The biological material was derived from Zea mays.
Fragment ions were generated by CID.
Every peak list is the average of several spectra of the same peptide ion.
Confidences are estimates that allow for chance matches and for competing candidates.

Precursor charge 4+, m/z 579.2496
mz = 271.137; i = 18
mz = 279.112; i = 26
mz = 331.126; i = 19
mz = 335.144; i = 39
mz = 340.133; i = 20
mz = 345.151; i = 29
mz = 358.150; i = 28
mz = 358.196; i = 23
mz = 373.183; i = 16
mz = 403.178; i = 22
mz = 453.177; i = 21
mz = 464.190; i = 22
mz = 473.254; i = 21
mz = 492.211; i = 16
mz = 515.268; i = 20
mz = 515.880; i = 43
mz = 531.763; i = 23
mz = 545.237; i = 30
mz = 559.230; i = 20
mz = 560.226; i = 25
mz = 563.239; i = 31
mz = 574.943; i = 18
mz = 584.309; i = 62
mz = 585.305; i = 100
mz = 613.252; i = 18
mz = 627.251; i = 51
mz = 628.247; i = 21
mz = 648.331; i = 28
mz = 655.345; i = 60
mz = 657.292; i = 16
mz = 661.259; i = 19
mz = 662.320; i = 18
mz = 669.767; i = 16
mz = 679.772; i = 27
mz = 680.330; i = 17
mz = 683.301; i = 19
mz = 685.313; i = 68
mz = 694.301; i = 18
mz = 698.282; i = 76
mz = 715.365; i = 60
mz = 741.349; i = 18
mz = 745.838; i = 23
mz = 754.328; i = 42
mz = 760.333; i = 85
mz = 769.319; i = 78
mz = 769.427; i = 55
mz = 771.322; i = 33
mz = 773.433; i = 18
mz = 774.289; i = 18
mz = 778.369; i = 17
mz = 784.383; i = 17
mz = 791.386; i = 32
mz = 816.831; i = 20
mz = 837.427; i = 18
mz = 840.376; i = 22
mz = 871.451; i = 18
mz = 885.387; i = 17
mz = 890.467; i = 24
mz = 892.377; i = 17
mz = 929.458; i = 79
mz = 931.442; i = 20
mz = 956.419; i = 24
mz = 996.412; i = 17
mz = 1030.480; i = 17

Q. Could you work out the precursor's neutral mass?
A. Multiplying (m/z − 1.00728) by 4 gives a neutral mass of 2312.969 Da.

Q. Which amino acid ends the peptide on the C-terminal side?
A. Arginine, written R.

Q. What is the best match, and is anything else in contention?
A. YGHPDLAAMHDEHAAAYEC[Carbamidomethyl]R - very strong

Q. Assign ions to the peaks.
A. y2 (335.14); y3 (464.19); y4 (627.25); y5 (698.28); y6 (769.32); y7 (840.38); y11(2+) (679.77); b3 (358.15); b6 (683.30); b7 (754.33); b9 (956.42); b13(3+) (492.21); b14(3+) (515.88); b16(3+) (563.24); y9-NH3(2+) (545.24); b3-H2O (340.13); y4+i (628.25)

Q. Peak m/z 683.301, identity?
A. m/z 683.301 represents b6, namely the first 6 residues (YGHPDL), charge 1+.

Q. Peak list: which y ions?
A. y2, y3, y4, y5, y6, y7 and y11.

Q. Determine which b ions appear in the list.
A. b3, b6, b7, b9, b13, b14 and b16.